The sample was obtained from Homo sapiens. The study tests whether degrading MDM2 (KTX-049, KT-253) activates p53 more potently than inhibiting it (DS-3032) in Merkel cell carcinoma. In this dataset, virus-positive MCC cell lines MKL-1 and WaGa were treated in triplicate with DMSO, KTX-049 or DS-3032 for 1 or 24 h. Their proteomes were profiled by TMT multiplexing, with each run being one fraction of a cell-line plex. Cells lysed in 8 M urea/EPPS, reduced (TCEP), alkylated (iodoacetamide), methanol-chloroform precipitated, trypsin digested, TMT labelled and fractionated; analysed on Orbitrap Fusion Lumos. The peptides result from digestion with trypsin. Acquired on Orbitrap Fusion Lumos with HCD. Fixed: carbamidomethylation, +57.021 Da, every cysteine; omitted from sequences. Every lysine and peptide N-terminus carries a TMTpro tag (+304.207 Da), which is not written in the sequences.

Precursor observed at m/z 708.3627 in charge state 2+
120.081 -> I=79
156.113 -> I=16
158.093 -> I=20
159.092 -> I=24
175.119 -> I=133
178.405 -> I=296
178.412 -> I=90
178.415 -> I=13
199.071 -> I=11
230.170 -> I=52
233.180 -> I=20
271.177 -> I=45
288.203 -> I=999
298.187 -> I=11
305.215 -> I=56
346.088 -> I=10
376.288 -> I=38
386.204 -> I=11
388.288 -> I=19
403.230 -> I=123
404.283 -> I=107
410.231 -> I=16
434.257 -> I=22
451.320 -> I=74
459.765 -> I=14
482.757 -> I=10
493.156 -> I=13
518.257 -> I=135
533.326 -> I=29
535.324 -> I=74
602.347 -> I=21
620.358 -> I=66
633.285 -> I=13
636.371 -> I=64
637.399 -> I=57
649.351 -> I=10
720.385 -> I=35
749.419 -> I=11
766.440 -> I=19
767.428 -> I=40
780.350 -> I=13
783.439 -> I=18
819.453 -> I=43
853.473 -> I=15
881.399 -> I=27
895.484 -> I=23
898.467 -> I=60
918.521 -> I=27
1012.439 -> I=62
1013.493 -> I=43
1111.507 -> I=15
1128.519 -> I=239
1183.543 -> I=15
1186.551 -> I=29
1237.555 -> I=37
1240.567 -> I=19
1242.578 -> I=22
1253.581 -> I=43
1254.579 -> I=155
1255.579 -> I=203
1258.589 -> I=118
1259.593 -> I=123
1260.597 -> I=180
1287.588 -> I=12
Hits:
#1 VMTFDDDIR (99%)
Elemental formula: C55[13C]7H99N13[15N]2O20S
Monoisotopic mass: 1414.7087 Da
Precursor error: +1.5 ppm
Matched intensity: 54%
Bonds covered: 8 of 8
Protein's organism: Homo sapiens
Observed mass: 1414.711 Da
Ions assigned:
mz,ion
288.203,y2
1128.519,b7
518.257,y4
175.119,y1
403.230,y3
404.283,b1
120.081,Imm-F
535.324,b2
636.371,b3
1012.439,y8
898.467,b5
305.215,tag ion
271.177,y2-NH3
1013.493,b6
376.288,a1
881.399,y7
158.093,y1-NH3
783.439,b4
493.156,internal FDDD
633.285,y5
780.350,y6
386.204,y3-NH3
346.088,internal DDD